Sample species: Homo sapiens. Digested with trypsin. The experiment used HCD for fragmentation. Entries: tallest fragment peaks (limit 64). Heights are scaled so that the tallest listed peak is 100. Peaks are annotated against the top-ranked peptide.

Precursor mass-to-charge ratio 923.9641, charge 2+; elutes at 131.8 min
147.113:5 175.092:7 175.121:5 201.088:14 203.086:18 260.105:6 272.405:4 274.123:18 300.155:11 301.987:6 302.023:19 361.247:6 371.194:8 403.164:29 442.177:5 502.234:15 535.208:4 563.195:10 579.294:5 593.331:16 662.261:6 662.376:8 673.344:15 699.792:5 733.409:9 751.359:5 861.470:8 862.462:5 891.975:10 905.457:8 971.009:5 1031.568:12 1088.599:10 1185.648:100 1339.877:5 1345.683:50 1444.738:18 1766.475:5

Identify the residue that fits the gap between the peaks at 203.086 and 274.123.
The two peaks differ by 71.037; this matches alanine (A), residue mass 71.037.

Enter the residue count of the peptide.
It contains 18 residues.

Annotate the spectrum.
y1+ +K (147.11), y3+ +TL (361.25), y6+ +AET (662.38), y7+ +A (733.41), y8+ +Q (861.47), y10+ +GL (1031.57), y11+ +G (1088.60), y12+ +P (1185.65), y12++ (593.33), y13+ +C[Carbamidomethyl] (1345.68), y13++ (673.34), y14+ +V (1444.74), b2+ +AM (203.09), b3+ +A (274.12), b4+ +E (403.16), b5+ +V (502.23), b6+ +C[Carbamidomethyl] (662.26), a2+ (175.09), internal AE (201.09), internal VC[Carbamidomethyl] (260.11), internal AEV (300.16)

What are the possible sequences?
* AMAEVC[Carbamidomethyl]PGGLQAAETTLK [90%]